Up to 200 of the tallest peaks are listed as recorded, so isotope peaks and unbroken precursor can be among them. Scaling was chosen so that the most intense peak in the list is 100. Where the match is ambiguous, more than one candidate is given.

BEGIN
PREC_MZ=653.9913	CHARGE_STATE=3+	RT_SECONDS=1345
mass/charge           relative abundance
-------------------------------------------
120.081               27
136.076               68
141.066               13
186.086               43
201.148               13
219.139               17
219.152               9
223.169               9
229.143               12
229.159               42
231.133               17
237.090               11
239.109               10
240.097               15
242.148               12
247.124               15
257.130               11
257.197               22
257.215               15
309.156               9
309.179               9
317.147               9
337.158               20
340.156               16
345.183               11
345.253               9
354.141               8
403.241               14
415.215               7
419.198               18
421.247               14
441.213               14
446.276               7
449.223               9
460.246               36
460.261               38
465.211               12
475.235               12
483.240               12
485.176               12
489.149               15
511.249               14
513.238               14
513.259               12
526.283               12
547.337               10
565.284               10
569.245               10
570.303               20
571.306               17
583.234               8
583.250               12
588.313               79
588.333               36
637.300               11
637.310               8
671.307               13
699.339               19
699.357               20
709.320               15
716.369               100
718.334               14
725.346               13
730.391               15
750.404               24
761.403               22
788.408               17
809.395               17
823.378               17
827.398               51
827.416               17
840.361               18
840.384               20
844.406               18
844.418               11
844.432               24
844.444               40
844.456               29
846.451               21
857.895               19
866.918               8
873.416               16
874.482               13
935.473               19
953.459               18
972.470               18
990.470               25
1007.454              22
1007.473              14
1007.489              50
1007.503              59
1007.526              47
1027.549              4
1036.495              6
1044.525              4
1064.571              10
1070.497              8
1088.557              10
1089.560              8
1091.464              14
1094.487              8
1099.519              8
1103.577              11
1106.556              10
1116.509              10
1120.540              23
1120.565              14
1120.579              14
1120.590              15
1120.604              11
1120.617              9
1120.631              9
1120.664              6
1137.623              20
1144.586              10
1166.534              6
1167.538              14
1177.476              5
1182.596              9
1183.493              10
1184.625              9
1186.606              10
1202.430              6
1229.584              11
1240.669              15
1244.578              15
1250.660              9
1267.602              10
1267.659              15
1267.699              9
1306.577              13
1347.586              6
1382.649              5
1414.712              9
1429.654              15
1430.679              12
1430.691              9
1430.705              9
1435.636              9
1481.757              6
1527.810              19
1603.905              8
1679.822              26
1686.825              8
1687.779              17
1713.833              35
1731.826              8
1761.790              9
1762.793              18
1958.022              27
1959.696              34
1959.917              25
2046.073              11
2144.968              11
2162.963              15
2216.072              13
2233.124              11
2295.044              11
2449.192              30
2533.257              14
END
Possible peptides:
#1 GQATTAYFLYQQQGRLD (99%)
Molecular formula: C87H130N24O28
Precursor error: +1.7 ppm
Explained intensity: 30%
Protein: HLA class II histocompatibility antigen gamma chain (CD74, P04233)
Observed mass: 1958.952 Da
Residues whose order the peaks leave open: G1-Q2, A3-A6, G14-R15, L16-D17
Fragment assignments:
- immonium F, 120.081
- immonium Y, 136.076
- b2, 186.086
- b3-H2O, 239.109
- b3-NH3, 240.097
- y2, 247.124
- b4-H2O, 340.156
- b5-H2O, 441.213
- y4, 460.246
- b6-NH3, 513.238
- y5-H2O, 570.303
- y5, 588.313
- y6-NH3, 699.339
- y6, 716.369
- b8-NH3, 823.378
- y7-NH3, 827.398
- b8, 840.384
- y7, 844.432
- b9-H2O, 935.473
- b9, 953.459
- y8-NH3, 990.470
- y8, 1007.489
- b10-NH3, 1099.519
- y9, 1120.579
- b11, 1244.578
- y10, 1267.659
- y11, 1430.679
- y14-NH3, 1686.825
- b15, 1713.833

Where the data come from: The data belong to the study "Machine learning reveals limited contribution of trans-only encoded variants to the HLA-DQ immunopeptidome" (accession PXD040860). This one is from Homo sapiens. Recorded for this sample: run type: fraction series; strain: IHW09072; material: HLA-homozygous B lymphoblastoid cells; medium: RPMI with 15% fetal bovine serum and sodium pyruvate; extract: HLA-DQ-bound peptides (SPVL3 antibody affinity eluate); fraction: RP-HPLC fraction 22. The spectra come from peptides that were not subjected to protease digestion. The instrument in this experiment was TripleTOF 5600.